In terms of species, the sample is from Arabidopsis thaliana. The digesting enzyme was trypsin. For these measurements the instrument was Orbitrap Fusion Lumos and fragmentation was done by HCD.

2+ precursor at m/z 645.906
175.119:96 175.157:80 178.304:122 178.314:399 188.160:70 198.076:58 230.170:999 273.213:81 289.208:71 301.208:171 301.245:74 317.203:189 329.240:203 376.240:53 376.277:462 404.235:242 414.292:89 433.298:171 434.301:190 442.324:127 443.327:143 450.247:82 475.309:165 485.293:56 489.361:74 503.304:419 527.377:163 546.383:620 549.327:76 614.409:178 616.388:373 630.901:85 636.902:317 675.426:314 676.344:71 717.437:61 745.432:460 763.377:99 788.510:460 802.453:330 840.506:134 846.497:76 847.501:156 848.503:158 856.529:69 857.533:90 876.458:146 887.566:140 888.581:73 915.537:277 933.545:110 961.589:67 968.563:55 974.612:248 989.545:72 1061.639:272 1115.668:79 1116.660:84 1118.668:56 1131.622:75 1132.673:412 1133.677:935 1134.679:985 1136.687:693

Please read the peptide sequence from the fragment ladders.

The precursor at m/z 645.906, charge 2+, has a neutral mass of 1289.797 Da.

From a start of water plus a proton (19.018), the y ions read from the C-terminal end:
y1 376.277: +357.259 = K(+229.16)
y2 489.361: +113.084 = L/I
y3 546.383: +57.022 = G
y4 675.426: +129.043 = E
y5 788.510: +113.084 = L/I
y7 974.612: +186.102 = maybe S + V; order not shown
Spacing between the final y ion and MH+: 316.19 = S with the terminal +229.16

From the N-terminus, the b series, with one proton (1.007) as its origin:
b1 317.203: +316.196 = S with the terminal +229.16
b2 404.235: +87.032 = S
b3 503.304: +99.069 = V
b4 616.388: +113.084 = L/I
b5 745.432: +129.044 = E
b6 802.453: +57.021 = G
b7 915.537: +113.084 = L/I
From the final b ion to the full peptide (MH+, water subtracted): 357.26 = K(+229.16)

(tmt)-SSVLEGLK(tmt) matches; calculated mass 1289.796 Da. The steps do not tell L from I, so the letters chosen there are not shown by the ladders.

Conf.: firm
Peak annotations: 376.277 y1; 489.361 y2; 546.383 y3; 675.426 y4; 788.510 y5; 974.612 y7; 317.203 b1; 404.235 b2; 503.304 b3; 616.388 b4; 745.432 b5; 802.453 b6; 915.537 b7; 485.293 b3-H2O; 289.208 a1; 376.240 a2; 475.309 a3; 717.437 a5; 636.902 precursor-H2O^2; 230.170 cleaved tag